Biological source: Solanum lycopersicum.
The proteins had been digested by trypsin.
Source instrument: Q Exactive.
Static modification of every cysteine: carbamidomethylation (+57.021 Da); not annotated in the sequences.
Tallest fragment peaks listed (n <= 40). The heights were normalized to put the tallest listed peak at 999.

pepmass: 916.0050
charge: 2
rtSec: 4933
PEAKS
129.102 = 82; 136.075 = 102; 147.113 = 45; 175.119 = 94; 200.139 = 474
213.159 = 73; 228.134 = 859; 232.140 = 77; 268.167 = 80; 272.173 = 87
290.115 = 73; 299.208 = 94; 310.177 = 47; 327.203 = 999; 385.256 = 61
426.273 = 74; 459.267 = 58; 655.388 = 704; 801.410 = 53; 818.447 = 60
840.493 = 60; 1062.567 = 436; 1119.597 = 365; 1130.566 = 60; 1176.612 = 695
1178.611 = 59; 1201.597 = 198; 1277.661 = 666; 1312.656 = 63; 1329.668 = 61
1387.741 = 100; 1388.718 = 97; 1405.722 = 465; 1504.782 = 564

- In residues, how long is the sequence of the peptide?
  17 residues in total.

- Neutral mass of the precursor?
  From (m/z − 1.00728) × 2 we get 1829.995 Da.

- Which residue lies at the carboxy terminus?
  R, arginine.

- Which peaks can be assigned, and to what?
  b3+ = 327.203 | b2+ = 228.134 | b6+ = 655.388 | b11+ = 1176.612 | y12+ = 1277.661 | y14+ = 1504.782 | a2+ = 200.139 | y13+ = 1405.722 | y9+ = 1062.567 | y10+ = 1119.597 | imm. Y = 136.075 | y13-NH3+ = 1388.718 | a3+ = 299.208 | y1+ = 175.119 | y2+ = 232.140 | b4+ = 426.273 | internal-LV = 213.159 | y7+ = 818.447 | y4+ = 459.267 | y7-NH3+ = 801.410 | b3-NH3+ = 310.177

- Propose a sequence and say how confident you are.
  NLVVQTGGPFYPVNLGR - fairly confident

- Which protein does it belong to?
  Peroxidase (LOC101244246, A0A3Q7F8E3), residues 132 to 148.

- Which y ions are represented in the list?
  y1, y2, y4, y7, y9, y10, y12, y13 and y14.

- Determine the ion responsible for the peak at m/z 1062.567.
  m/z 1062.567 is due to y9+, that is, the last 9 residues (PFYPVNLGR), charge 1+.

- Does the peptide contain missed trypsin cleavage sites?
  Missed sites: 0.